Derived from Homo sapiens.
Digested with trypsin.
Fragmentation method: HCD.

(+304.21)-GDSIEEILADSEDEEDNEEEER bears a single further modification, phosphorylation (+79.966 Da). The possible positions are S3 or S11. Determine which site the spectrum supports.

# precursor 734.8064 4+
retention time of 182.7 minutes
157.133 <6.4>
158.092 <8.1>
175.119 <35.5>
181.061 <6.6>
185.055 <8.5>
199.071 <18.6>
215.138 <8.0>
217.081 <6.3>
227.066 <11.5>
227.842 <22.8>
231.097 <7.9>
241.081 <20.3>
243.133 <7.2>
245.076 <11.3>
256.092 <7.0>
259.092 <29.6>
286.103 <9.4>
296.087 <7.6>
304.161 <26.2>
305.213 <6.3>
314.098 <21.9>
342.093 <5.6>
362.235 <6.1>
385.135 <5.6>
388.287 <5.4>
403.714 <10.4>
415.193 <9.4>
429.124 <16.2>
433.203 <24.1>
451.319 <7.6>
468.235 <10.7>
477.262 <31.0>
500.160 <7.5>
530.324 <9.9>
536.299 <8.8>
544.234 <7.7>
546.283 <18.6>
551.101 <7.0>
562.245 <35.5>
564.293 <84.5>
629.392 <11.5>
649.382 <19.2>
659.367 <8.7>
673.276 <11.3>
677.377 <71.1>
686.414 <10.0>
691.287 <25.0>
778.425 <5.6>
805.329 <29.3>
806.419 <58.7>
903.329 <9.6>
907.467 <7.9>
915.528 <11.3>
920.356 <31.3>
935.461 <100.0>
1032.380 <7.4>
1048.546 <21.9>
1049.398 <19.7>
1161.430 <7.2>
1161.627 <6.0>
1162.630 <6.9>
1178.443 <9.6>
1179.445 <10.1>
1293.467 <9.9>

S11, not S3, is consistent with b3 at 564.293, b4 at 677.377 and b6 at 935.461. S11 is the modified position, so the peptide reads (+304.21)-GDSIEEILADS(+79.97)EDEEDNEEEER.

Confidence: 99%
Peaks accounted for: y1-NH3 at 158.092 | y1 at 175.119 | int IE-CO at 215.138 | int ED-CO at 217.081 | int ED-H2O at 227.066 | int EE-CO at 231.097 | int EE-H2O at 241.081 | int IE at 243.133 | int ED at 245.076 | int EE at 259.092 | y2 at 304.161 | whole tag at 305.213 | b1 at 362.235 | y3-H2O at 415.193 | y3 at 433.203 | b2 at 477.262 | a3 at 536.299 | y4-H2O at 544.234 | b3-H2O at 546.283 | y4 at 562.245 | b3 at 564.293 | a4 at 649.382 | b4-H2O at 659.367 | y5-H2O at 673.276 | b4 at 677.377 | y5 at 691.287 | a5 at 778.425 | y6 at 805.329 | b5 at 806.419 | y7-NH3 at 903.329 | a6 at 907.467 | y7 at 920.356 | b6 at 935.461 | y8-NH3 at 1032.380 | b7 at 1048.546 | y8 at 1049.398 | b8 at 1161.627 | b8 M+1 at 1162.630 | y9 at 1178.443 | y9 M+1 at 1179.445 | y10 at 1293.467